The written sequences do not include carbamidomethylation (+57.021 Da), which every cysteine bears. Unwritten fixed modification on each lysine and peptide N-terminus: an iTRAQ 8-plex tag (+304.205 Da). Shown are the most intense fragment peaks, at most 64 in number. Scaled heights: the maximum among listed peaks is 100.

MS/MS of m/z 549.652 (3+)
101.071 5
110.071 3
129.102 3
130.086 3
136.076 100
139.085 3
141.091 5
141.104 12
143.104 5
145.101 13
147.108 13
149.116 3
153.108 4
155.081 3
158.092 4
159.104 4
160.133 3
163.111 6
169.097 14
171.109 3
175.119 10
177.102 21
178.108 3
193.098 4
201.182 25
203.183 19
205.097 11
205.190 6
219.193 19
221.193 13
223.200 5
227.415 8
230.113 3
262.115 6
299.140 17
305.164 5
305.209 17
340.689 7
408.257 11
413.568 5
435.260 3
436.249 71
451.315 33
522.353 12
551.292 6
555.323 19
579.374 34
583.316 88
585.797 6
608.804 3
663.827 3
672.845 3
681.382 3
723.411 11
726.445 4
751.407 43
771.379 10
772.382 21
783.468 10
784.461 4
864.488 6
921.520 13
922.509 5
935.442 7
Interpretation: MFPALGFGAK [near certain, 99%]
Formula: C64[13C]14H123N17[15N]2O17S
Calculated mass: 1645.9475 Da
Bond coverage: 8 of 9
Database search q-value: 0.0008
Peak annotations:
y1 451.315
y2 522.353
y3 579.374
y4 726.445
y5 783.468
b1 436.249
b2 583.316
b4 751.407
b5 864.488
b6 921.520
a1 408.257
a2 555.323
a4 723.411
internal PA 169.097
internal GF-CO 177.102
internal GF 205.097
internal GFG 262.115
intact tag 305.209
internal GF-CO+i 178.108

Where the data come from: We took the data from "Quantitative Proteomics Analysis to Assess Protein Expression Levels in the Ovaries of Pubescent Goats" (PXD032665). The analysed material came from Capra hircus. Sample details: strain: Anhui white goat; material: ovary; itraq mix: prepubertal and pubertal ovaries. Proteolytic enzyme: trypsin. The mass spectrometer used for acquisition was Q Exactive HF.